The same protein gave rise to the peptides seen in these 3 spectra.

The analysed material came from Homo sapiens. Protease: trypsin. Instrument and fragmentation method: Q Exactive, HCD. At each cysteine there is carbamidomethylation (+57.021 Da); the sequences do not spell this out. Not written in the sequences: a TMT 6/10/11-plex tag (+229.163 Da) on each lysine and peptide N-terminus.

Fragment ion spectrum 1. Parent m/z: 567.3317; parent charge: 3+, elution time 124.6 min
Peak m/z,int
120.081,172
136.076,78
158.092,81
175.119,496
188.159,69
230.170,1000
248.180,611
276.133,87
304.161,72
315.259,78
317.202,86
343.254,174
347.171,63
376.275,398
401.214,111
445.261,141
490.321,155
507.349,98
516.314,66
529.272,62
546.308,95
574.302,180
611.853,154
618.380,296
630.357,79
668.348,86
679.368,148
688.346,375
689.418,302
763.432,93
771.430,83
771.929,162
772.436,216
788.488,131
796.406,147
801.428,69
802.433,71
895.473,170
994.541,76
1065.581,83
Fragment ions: 175.119 (y1) | 304.161 (y2) | 401.214 (y3) | 529.272 (y4) | 679.368 (y11^2+) | 343.254 (b1) | 490.321 (b2) | 618.380 (b3) | 689.418 (b4) | 788.488 (b5) | 763.432 (b11^2+) | 158.092 (y1-NH3) | 668.348 (y5-NH3) | 796.406 (y6-NH3) | 895.473 (y7-NH3) | 994.541 (y8-NH3) | 1065.581 (y9-NH3) | 315.259 (a1) | 276.133 (int. FQ) | 347.171 (int. FQA) | 120.081 (Imm-F) | 230.170 (whole tag)
Sequence: IFQAVVQRQPER - 99%

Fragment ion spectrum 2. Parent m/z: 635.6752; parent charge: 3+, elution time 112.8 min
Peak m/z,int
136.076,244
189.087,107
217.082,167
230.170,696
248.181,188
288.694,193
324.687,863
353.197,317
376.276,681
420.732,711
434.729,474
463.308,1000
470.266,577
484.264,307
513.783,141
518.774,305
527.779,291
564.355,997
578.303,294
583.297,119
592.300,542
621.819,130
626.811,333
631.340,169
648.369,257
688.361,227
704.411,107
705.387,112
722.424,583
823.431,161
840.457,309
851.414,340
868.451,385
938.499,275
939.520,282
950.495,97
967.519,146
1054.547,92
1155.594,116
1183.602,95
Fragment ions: 376.276 (y1) | 463.308 (y2) | 564.355 (y3) | 722.424 (y5) | 938.499 (y7) | 648.369 (b3) | 324.687 (b3^2+) | 705.387 (b4) | 353.197 (b4^2+) | 868.451 (b5) | 434.729 (b5^2+) | 967.519 (b6) | 484.264 (b6^2+) | 1054.547 (b7) | 527.779 (b7^2+) | 1183.602 (b8) | 592.300 (b8^2+) | 704.411 (y5-H2O) | 631.340 (b3-NH3) | 688.361 (b4-NH3) | 950.495 (b6-NH3) | 518.774 (b7-H2O^2+) | 583.297 (b8-H2O^2+) | 626.811 (b9-H2O^2+) | 840.457 (a5) | 939.520 (a6) | 1155.594 (a8) | 189.087 (int. TS) | 217.082 (int. SE) | 136.076 (Imm-Y) | 230.170 (whole tag)
Sequence: RFDGYVSESATSK - 99%

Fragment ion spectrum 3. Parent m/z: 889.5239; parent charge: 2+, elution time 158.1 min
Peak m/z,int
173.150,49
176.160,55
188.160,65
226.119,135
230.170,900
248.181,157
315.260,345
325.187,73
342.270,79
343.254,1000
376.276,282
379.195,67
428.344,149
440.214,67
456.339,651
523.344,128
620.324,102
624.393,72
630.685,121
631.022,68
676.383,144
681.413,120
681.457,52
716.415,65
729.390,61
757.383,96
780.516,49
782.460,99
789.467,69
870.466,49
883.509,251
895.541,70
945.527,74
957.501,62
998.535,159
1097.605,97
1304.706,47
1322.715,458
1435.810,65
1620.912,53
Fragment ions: 376.276 (y1) | 523.344 (y2) | 624.393 (y3) | 681.413 (y4) | 782.460 (y5) | 883.509 (y6) | 998.535 (y7) | 1097.605 (y8) | 1322.715 (y10) | 1435.810 (y11) | 343.254 (b1) | 456.339 (b2) | 681.457 (b4) | 780.516 (b5) | 895.541 (b6) | 1304.706 (y10-H2O) | 315.260 (a1) | 428.344 (a2) | 226.119 (int. PQ) | 325.187 (int. PQV) | 440.214 (int. PQVD) | 230.170 (whole tag)
Sequence: LLPQVDTTGTFK - 99%

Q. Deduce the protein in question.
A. Long-chain fatty acid transport protein 1 (SLC27A1, Q6PCB7).

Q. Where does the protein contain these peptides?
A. IFQAVVQRQPER (81-92), RFDGYVSESATSK (462-474), LLPQVDTTGTFK (587-598).

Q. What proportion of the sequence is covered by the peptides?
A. 37 of 646 residues, which is 6%.